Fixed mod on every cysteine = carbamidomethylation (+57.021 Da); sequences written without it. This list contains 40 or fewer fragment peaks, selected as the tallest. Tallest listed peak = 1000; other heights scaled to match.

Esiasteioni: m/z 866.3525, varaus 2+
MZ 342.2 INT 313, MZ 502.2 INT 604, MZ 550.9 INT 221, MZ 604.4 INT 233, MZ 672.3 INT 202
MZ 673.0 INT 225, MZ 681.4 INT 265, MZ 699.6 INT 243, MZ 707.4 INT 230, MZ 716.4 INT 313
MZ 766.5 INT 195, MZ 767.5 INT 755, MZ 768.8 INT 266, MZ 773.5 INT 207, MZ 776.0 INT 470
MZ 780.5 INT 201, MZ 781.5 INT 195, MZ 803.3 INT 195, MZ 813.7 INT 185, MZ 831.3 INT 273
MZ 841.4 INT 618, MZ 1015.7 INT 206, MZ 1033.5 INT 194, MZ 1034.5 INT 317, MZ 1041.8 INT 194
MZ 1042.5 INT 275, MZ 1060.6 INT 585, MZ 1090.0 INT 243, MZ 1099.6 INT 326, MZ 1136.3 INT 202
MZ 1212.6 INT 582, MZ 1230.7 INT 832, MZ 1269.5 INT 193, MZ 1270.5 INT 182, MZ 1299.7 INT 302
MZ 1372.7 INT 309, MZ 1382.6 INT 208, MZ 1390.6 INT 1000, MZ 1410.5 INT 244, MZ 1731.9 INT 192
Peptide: EGYLHVCSNGLCCY
ID confidence: 99%
Close rivals: none
Mods: only the fixed ones | Monoisotopic mass: 1730.6851 Da | Share of listed intensity explained: 59% | Bond coverage: 8 of 13 | Protein match: Biotinidase (BTD, P43251) | Protein positions: 412-425 | Organism: Homo sapiens | Order not fixed by the main ion series: E1-G2, H5-V6, C7-N9, G10-L11
Ion assignments: 342.2: y2, 502.2: y3, 672.3: y5, 1033.5: y8, 1269.5: y10, 1382.6: y11, 773.5: y12^2, 699.6: b6, 1060.6: b9, 1230.7: b11, 1390.6: b12, 776.0: b13^2, 681.4: b6-H2O, 841.4: b7-H2O, 1042.5: b9-H2O, 1099.6: b10-H2O, 1212.6: b11-H2O, 1372.7: b12-H2O, 1270.5: y10+i

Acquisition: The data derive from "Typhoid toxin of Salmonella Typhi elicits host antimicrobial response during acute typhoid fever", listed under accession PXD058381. Organism(s): Homo sapiens. Recorded for this sample: material: blood plasma, immunodepleted of 14 abundant proteins. The proteins were cleaved with trypsin. The peptide ions were fragmented by CID; the mass spectrometer was LTQ Orbitrap Elite. Fragment masses are of low resolution, good to about 0.5 m/z.